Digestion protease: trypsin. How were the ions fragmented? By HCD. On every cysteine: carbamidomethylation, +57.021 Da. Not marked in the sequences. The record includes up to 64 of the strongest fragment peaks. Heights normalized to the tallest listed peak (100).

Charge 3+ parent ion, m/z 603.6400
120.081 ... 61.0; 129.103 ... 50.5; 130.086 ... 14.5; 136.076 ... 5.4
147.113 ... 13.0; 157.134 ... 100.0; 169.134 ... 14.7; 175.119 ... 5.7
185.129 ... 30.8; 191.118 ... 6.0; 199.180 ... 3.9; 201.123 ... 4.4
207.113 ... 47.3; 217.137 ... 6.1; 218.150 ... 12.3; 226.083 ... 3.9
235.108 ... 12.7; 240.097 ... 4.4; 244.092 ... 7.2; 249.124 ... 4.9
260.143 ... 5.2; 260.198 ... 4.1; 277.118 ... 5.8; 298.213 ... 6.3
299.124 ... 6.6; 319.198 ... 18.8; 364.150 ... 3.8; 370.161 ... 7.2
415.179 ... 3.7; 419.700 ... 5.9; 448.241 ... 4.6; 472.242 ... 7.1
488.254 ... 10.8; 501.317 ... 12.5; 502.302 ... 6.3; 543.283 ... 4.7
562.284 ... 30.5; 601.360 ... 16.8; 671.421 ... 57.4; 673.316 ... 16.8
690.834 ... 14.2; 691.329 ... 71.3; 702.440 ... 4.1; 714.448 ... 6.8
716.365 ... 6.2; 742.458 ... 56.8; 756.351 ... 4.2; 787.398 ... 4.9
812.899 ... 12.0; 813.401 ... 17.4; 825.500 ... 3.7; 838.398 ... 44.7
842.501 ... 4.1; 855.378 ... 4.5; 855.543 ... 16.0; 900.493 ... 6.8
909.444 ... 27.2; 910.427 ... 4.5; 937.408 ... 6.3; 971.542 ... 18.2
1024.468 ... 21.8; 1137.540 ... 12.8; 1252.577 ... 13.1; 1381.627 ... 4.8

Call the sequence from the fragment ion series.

Neutral mass 1807.898 Da (precursor m/z 603.6400, 3+).

The y series goes from the C-terminus, and its starting value is water plus a proton (19.018):
y1 147.113: +128.095 = K
y2 218.150: +71.037 = A
y3 319.198: +101.048 = T
y4 448.241: +129.043 = E
y5 562.284: +114.043 = N
y6 691.329: +129.045 = E
y7 838.398: +147.069 = F
y8 909.444: +71.046 = A
y9 1024.468: +115.024 = D
y10 1137.540: +113.072 = L/I
y11 1252.577: +115.037 = D
Gap from the last y ion to MH+: 556.33 = a stretch that the mass alone does not identify

b series, read from the N-terminus, beginning at a proton (1.007):
b2 185.129: +184.122 = possibly A + L/I
b3 298.213: +113.084 = L/I
b ion 900.493: +602.280 = a stretch that the mass alone does not identify
b ion 971.542: +71.049 = A

Joining the ladders at b 298.213 and y 1252.577: 259.12 = possibly K + M

Combined: <184.122>L<259.12>DLDAFENETAK. These steps give only the mass of each gap. L stands for leucine or isoleucine, which have the same mass.

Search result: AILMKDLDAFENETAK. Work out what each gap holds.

184.122: AI, 184.121 by calculation
259.12: MK, 259.135 by calculation
Whole peptide: calculated 1807.903 Da, measured 1807.898.

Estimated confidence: 0.99
Annotation:
120.081 → immonium F
129.103 → y1-H2O
130.086 → y1-NH3
147.113 → y1
157.134 → a2
185.129 → b2
201.123 → y2-NH3
218.150 → y2
226.083 → EN-H2O internal
244.092 → EN internal
249.124 → FE-CO internal
260.143 → MK internal
277.118 → FE internal
298.213 → b3
319.198 → y3
419.700 → y7++
448.241 → y4
472.242 → KDLD internal
488.254 → LMKD internal
562.284 → y5
673.316 → y6-H2O
690.834 → y12++
691.329 → y6
756.351 → y13++
812.899 → y14++
813.401 → y14++ isotope
838.398 → y7
900.493 → b8
909.444 → y8
971.542 → b9
1024.468 → y9
1137.540 → y10
1252.577 → y11